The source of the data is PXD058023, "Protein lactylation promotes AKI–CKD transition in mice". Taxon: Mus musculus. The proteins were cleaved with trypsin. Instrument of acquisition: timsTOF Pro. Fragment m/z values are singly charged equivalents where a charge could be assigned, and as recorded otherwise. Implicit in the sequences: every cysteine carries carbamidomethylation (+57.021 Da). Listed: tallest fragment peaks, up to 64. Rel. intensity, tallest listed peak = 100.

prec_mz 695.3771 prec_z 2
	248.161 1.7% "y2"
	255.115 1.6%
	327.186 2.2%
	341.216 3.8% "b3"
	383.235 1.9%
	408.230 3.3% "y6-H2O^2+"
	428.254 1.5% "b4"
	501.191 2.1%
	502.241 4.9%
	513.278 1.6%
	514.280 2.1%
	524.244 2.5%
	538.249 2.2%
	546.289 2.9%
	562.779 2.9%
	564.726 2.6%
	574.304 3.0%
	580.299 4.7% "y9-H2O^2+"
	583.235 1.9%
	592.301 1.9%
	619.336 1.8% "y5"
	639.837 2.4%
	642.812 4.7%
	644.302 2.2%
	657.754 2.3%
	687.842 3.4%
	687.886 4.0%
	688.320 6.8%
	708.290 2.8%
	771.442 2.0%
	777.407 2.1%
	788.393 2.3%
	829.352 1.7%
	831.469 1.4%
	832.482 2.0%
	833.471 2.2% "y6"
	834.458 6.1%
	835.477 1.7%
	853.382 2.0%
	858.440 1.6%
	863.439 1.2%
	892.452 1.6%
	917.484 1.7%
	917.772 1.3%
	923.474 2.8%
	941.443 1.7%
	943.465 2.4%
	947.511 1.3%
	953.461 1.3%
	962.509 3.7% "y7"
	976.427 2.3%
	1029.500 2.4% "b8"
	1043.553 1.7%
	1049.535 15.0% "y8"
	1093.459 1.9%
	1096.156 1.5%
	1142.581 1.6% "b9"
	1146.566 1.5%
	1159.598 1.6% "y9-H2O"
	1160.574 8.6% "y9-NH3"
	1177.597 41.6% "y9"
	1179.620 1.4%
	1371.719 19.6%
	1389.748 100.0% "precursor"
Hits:
  IVQSEK(+86.04)EELTK, 90%
Modified residues: hydroxyisobutyrylation on K6
Molecular formula: C60H104N14O23
Theoretical neutral mass: 1388.7399 Da
Error: -0.2 ppm
Intensity explained: 59%
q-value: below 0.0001
Protein: Golgin subfamily A member 4 (Golga4, Q91VW5)